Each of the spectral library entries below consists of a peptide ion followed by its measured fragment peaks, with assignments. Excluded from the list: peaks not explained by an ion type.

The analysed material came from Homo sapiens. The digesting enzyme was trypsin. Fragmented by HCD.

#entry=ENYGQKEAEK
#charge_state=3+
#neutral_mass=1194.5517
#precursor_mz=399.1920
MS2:
• 129.10 — 436 "y1-18",
• 130.09 — 235 "y1-17",
• 136.08 — 999 "immonium Y",
• 147.11 — 330 "y1",
• 186.09 — 94 "GQ internal",
• 201.09 — 40 "EA internal",
• 221.09 — 51 "YG internal",
• 226.08 — 182 "b2-18",
• 244.09 — 43 "b2",
• 258.15 — 157 "y2-18",
• 276.16 — 74 "y2",
• 294.16 — 65 "y5-17(2+)",
• 302.67 — 83 "y5(2+)",
• 347.19 — 275 "y3",
• 357.69 — 100 "y6-18(2+)",
• 358.19 — 262 "y6-17(2+)",
• 386.20 — 89 "y7-18(2+)",
• 386.70 — 221 "y7-17(2+)",
• 389.15 — 47 "b3-18",
• 395.21 — 669 "y7(2+)",
• 446.17 — 48 "b4-18",
• 458.22 — 191 "y4-18",
• 468.23 — 99 "y8-17(2+)",
• 476.24 — 300 "y4",
• 476.74 — 501 "y8(2+)",
• 525.25 — 76 "y9-17(2+)",
• 533.76 — 56 "y9(2+)",
• 604.33 — 295 "y5",
• 789.41 — 140 "y7"
$$$$
Probability: 99%

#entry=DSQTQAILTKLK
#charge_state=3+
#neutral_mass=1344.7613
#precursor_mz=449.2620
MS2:
• 129.10 — 527 "y1-18",
• 130.09 — 157 "y1-17",
• 147.11 — 225 "y1",
• 175.07 — 512 "a2",
• 185.06 — 113 "b2-18",
• 203.07 — 208 "b2",
• 212.10 — 84 "QT-18 internal",
• 215.14 — 65 "LT internal",
• 216.10 — 68 "SQ internal",
• 230.11 — 248 "QT internal",
• 230.15 — 178 "TK internal",
• 242.19 — 67 "y2-18",
• 260.20 — 300 "y2",
• 301.15 — 132 "TQA internal",
• 301.72 — 109 "y5(2+)",
• 313.12 — 114 "b3-18",
• 325.22 — 77 "LTK-18 internal",
• 343.23 — 163 "LTK internal",
• 388.29 — 191 "y3",
• 414.16 — 70 "b4-18",
• 432.17 — 76 "b4",
• 456.32 — 211 "ILTK internal",
• 489.34 — 584 "y4",
• 508.33 — 167 "y9(2+)",
• 563.36 — 146 "y10-18(2+)",
• 563.85 — 249 "y10-17(2+)",
• 584.41 — 132 "y5-18",
• 602.42 — 999 "y5",
• 613.26 — 134 "b6-18",
• 631.27 — 139 "b6",
• 715.51 — 295 "y6",
• 786.55 — 415 "y7",
• 897.58 — 61 "y8-17",
• 914.60 — 64 "y8"
$$$$
Probability: 99%

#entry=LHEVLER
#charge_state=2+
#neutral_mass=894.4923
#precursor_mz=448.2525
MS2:
• 110.07 — 295 "immonium H",
• 112.09 — 11 "immonium R-17",
• 158.09 — 35 "y1-17",
• 175.12 — 263 "y1",
• 201.12 — 12 "EV-28 internal",
• 215.14 — 10 "LE-28 internal",
• 223.15 — 167 "a2",
• 229.12 — 21 "EV internal",
• 233.14 — 11 "b2-18",
• 239.11 — 40 "HE-28 internal",
• 243.13 — 35 "LE internal",
• 249.10 — 57 "HE-18 internal",
• 251.15 — 636 "b2",
• 267.11 — 121 "HE internal",
• 287.13 — 46 "y2-17",
• 304.16 — 32 "y2",
• 324.19 — 19 "EVL-18 internal",
• 342.20 — 10 "EVL internal",
• 348.17 — 28 "HEV-18 internal",
• 362.18 — 37 "b3-18",
• 366.18 — 18 "HEV internal",
• 380.19 — 116 "b3",
• 391.71 — 559 "y6(2+)",
• 400.22 — 42 "y3-17",
• 417.24 — 86 "y3",
• 439.25 — 11 "precursor-18(2+)",
• 479.26 — 28 "b4",
• 499.29 — 12 "y4-17",
• 516.31 — 434 "y4",
• 627.34 — 173 "y5-18",
• 645.36 — 999 "y5",
• 782.41 — 45 "y6"
$$$$
Probability: 99%